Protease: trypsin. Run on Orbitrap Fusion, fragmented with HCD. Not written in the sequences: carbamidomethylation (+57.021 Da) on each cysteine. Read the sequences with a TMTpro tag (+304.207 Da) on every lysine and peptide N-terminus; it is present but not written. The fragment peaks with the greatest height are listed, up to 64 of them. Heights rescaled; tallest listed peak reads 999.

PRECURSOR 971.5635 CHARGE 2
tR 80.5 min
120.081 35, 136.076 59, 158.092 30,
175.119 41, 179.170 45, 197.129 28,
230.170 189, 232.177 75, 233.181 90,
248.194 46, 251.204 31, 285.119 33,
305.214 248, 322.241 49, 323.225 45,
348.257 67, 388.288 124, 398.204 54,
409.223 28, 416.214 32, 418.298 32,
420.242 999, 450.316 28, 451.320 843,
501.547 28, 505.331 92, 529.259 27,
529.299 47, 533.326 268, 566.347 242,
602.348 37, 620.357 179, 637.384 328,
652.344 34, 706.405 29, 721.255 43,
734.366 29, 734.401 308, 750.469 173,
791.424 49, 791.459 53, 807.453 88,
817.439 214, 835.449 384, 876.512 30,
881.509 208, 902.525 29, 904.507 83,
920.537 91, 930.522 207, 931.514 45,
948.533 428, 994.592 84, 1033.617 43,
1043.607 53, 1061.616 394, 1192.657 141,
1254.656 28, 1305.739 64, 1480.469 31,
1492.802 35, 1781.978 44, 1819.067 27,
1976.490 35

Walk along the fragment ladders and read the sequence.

Since the precursor at m/z 971.5635 has charge 2+, its neutral mass is 1941.112 Da.

From a start of water plus a proton (19.018), the y ions read from the C-terminal end:
y1 451.320: +432.302 = K(+304.21)
y2 566.347: +115.027 = D
y3 637.384: +71.037 = A
y4 750.469: +113.085 = L/I
y5 881.509: +131.040 = M
y6 994.592: +113.083 = L/I
Subtract the last y ion from the whole peptide (MH+): 947.53 = a stretch of undetermined residues

b-ion series, N-terminus onward, starting at 1.007 (a proton):
b1 420.242: +419.235 = D with the terminal +304.21
b2 533.326: +113.084 = L/I
b3 620.357: +87.031 = S
b4 734.401: +114.044 = N
b5 835.449: +101.048 = T
b6 948.533: +113.084 = L/I
b7 1061.616: +113.083 = L/I
b8 1192.657: +131.041 = M
b9 1305.739: +113.082 = L/I
From the final b ion to the whole peptide (MH+ minus water): 618.37 = a mass that would fit K(+304.21) + W

For the matched peptide, DISNTLIMLADK, the calculated mass is 1941.110 Da. Caveat: nothing in these steps tells L from I.

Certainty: 0.99
Annotation:
tag ion	305.214
int ISNT	416.214
b1+	420.242
y1+	451.320
a2+	505.331
b2+	533.326
y2+	566.347
b3-H2O+	602.348
b3+	620.357
y3+	637.384
a4+	706.405
b4+	734.401
y4+	750.469
a5+	807.453
b5-H2O+	817.439
b5+	835.449
y5+	881.509
a6+	920.537
b6-H2O+	930.522
b6-NH3+	931.514
b6+	948.533
y6+	994.592
a7+	1033.617
b7-H2O+	1043.607
b7+	1061.616
b8+	1192.657
b9+	1305.739